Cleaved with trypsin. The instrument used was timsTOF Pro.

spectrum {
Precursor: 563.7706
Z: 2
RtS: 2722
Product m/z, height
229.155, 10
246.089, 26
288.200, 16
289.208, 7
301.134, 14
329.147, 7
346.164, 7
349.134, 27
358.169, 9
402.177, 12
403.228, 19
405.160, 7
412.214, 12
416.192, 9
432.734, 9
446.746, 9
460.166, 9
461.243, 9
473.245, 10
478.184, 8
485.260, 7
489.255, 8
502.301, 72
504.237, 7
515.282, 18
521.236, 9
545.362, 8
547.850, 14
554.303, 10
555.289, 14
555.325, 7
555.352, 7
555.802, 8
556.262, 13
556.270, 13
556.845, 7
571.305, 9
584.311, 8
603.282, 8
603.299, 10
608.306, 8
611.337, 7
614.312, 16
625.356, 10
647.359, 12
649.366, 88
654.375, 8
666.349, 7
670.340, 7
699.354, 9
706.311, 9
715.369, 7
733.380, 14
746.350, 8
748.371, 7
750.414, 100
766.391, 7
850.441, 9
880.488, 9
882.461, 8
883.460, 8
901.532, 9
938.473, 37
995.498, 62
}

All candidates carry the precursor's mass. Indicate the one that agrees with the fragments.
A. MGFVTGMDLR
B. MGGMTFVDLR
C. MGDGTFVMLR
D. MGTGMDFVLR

Answer: B, MGGMTFVDLR.

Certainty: confident, 99%
Assignments:
b3 246.09
y2 288.20
y3 403.23
b5-H2O 460.17
b5 478.18
y9-H2O++ 489.26
y4 502.30
y5 649.37
b7-H2O 706.31
y6-NH3 733.38
y6 750.41
y8 938.47
y9 995.50